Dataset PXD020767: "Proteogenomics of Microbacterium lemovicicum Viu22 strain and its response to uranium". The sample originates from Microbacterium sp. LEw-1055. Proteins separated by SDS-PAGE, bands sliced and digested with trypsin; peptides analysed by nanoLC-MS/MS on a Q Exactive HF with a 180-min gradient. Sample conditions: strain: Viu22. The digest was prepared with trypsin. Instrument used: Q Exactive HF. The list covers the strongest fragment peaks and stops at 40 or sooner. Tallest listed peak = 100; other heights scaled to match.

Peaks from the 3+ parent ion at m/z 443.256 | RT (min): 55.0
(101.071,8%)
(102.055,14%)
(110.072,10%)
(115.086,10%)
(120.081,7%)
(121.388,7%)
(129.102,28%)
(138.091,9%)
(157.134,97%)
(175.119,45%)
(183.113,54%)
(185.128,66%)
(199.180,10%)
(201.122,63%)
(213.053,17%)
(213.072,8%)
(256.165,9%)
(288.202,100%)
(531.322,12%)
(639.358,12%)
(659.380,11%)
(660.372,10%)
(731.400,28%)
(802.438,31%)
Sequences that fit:
1. EVIALAAEKDLR | 0.99
PTMs: none | Explained intensity: 71% | Measured neutral mass: 1326.746 Da
Peak annotations: {"102.055": "a1", "157.134": "internal-IA-CO", "175.119": "y1", "185.128": "internal-IA", "201.122": "a2", "256.165": "internal-ALA", "288.202": "y2", "531.322": "y4", "660.372": "y5", "731.400": "y6", "802.438": "y7"}